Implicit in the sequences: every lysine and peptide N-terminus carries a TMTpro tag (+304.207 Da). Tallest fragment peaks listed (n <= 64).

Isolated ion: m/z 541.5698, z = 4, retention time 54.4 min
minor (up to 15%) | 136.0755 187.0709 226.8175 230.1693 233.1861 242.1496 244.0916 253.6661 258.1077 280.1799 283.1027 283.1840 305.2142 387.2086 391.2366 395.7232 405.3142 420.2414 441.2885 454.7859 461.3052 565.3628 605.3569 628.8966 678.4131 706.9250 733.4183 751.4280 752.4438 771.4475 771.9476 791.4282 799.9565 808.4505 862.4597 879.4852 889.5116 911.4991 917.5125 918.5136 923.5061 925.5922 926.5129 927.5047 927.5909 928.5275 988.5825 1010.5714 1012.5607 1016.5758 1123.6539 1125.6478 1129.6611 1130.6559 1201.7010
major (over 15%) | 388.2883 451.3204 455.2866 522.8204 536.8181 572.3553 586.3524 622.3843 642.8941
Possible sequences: {"DGKYVLAGEGNK": "firm, 99%"}
Elemental formula: C78[13C]21H162N18[15N]6O28; Calculated mass: 2162.2517 Da; Precursor error: -0.7 ppm; Share of listed intensity explained: 79%; Cleavages seen: 10 of 11; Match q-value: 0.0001; Residues the ladder does not order: G2-K3
Fragment matches:
536.8181 → b4²⁺
586.3524 → b5²⁺
455.2866 → b3²⁺
642.8941 → b6²⁺
451.3204 → y1
622.3843 → y3
706.9250 → b8²⁺
678.4131 → b7²⁺
565.3628 → y2
305.2142 → tag ion
136.0755 → imm(Y)
187.0709 → internal GE
808.4505 → y5
605.3569 → y3-NH3
420.2414 → b1
879.4852 → y6
751.4280 → y4
791.4282 → y5-NH3
771.9476 → b9²⁺ 13C
395.7232 → y5-H2O²⁺
771.4475 → b9²⁺
799.9565 → b10²⁺
258.1077 → internal AGE
733.4183 → y4-H2O
244.0916 → internal GEG
242.1496 → internal LAG
283.1840 → y2²⁺
862.4597 → y6-NH3

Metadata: enzyme=trypsin. Acquisition instrument: Orbitrap Fusion Lumos.